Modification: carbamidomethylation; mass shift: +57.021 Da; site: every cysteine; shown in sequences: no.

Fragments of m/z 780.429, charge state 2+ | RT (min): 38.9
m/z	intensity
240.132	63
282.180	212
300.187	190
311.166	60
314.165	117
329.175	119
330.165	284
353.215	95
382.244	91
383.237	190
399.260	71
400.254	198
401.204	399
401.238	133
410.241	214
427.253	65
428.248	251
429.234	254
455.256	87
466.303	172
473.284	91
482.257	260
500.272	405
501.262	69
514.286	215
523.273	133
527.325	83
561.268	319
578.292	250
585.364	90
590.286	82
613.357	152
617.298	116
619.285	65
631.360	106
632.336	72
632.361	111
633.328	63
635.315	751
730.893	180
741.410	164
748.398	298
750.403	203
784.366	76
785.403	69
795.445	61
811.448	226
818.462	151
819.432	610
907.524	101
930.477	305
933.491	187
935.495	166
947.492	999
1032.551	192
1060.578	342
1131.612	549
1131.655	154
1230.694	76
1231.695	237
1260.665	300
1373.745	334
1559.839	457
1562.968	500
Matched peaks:
| m/z | ion |
|---|---|
| 578.292 | y6 |
| 635.315 | y7 +G |
| 748.398 | y8 +L |
| 819.432 | y9 +A |
| 947.492 | y10 +Q |
| 1060.578 | y11 +I |
| 1131.612 | y12 +A |
| 1260.665 | y13 +E |
| 1373.745 | y14 +L |
| 730.893 | y15²⁺ +S |
| 300.187 | b3 +VSL |
| 429.234 | b4 +E |
| 500.272 | b5 +A |
| 613.357 | b6 +I |
| 741.410 | b7 +Q |
| 561.268 | y6-NH3 |
| 617.298 | y7-H2O |
| 930.477 | y10-NH3 |
| 282.180 | b3-H2O |
| 482.257 | b5-H2O |
| 907.524 | b9-H2O |
| 401.238 | a4 |
| 585.364 | a6 |
| 1559.839 | prec |
| 330.165 | SLE internal |
| 401.204 | SLEA internal |
| 427.253 | LEAI internal |
Peptide call: VSLEAIQALGGAGYT(-18.01)K
Est. probability: 0.85
Modifications: dehydration on T15
Formula: C70H114N18O22
Calculated monoisotopic mass: 1558.8355 Da
Share of listed intensity explained: 62%
Cleavages seen: 10 of 15
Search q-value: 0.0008
Source protein: Isovaleryl-CoA dehydrogenase, mitochondrial (CCNA_02254, A0A0H3C9D3)
Protein positions: 336-351
Species: Caulobacter vibrioides

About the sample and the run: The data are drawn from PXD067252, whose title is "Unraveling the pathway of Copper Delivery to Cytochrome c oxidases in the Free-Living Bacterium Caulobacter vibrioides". Organism of origin: Caulobacter vibrioides NA1000. Proteins were proteolysed with trypsin. The experiment used timsTOF Pro as its mass spectrometer.